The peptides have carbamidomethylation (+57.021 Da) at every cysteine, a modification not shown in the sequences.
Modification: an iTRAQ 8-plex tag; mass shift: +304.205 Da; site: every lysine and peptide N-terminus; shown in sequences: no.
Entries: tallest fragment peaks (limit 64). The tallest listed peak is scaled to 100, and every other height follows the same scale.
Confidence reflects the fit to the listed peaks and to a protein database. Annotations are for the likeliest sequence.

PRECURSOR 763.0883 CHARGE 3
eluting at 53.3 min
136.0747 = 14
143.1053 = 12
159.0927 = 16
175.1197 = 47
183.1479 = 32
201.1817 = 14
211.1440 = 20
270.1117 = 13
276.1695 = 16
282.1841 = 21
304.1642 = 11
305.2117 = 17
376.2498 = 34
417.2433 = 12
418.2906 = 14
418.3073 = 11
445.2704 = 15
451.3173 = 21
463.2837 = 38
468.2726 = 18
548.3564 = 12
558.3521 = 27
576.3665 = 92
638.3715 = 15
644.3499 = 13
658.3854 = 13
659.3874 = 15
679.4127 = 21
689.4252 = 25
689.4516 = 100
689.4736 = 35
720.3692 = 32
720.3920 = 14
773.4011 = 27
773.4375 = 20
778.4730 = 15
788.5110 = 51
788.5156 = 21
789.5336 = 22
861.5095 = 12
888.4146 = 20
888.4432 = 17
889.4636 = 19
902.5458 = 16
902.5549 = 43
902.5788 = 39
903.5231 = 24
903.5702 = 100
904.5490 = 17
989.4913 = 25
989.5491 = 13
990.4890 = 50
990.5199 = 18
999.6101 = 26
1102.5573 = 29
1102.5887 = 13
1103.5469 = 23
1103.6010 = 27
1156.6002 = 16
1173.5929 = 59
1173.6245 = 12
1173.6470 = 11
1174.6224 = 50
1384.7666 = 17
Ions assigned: 175.1197: y1 +R, 304.1642: y2 +E, 417.2433: y3 +L, 658.3854: y5 +QI, 773.4011: y6 +D, 888.4432: y7 +D, 989.4913: y8 +T, 1102.5887: y9 +L, 1173.6245: y10 +A, 376.2498: b1 +A, 463.2837: b2 +S, 576.3665: b3 +L, 689.4516: b4 +L, 788.5156: b5 +V, 1156.6002: y10-NH3, 445.2704: b2-H2O, 558.3521: b3-H2O, 282.1841: PLA internal, 305.2117: tag ion, 659.3874: y5 isotope, 990.4890: y8 isotope, 1103.6010: y9 isotope, 1174.6224: y10 isotope
Best candidate: ASLLVN(+0.98)PLALTDDQILER isolated at M+1 (high)
PTMs: deamidation on N6
Elemental formula: C94[13C]7H172N25[15N]O33
Calculated mass: 2285.2785 Da
Explained intensity: 42%
Neutral mass: 2286.243 Da (M+1 peak)
Order taken from the database: N6-L8, Q14-I15

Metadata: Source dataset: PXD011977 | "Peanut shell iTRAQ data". The biological source of the sample is Arachis hypogaea. Sample details: run type: fraction series; material: shell; extract: high-pH reversed-phase peptide fraction; itraq channels: mixed treatment conditions. Digestion protease: trypsin. The mass spectrometer was TripleTOF 5600.